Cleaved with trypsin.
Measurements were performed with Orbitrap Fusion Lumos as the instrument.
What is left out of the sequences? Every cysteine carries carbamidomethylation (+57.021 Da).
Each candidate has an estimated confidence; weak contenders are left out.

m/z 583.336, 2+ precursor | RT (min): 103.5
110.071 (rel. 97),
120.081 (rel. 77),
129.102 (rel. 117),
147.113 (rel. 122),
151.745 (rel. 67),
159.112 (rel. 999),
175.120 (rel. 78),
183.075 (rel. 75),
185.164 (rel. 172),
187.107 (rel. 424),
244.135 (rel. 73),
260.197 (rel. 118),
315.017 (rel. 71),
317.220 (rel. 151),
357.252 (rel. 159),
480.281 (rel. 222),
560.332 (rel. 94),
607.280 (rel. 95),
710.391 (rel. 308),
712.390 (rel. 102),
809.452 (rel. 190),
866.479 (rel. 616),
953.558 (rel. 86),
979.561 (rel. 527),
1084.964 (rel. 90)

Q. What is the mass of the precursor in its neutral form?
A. The expression (m/z − 1.00728) × 2 evaluates to 1164.657 Da.

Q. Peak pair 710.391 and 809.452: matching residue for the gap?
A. gap=99.061; residue=valine (V); residue mass=99.068

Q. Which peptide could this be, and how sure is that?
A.
#1 SVLGVMVYGIK (99%)

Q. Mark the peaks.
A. 147.113 = y1, 260.197 = y2, 317.220 = y3, 480.281 = y4, 710.391 = y6, 809.452 = y7, 866.479 = y8, 979.561 = y9, 187.107 = b2, 129.102 = y1-18, 159.112 = a2

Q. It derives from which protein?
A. ATP synthase peripheral stalk subunit b, mitochondrial (ATP5PB, P24539), residues 104 to 114.

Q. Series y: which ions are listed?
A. y1, y2, y3, y4, y6, y7, y8 and y9.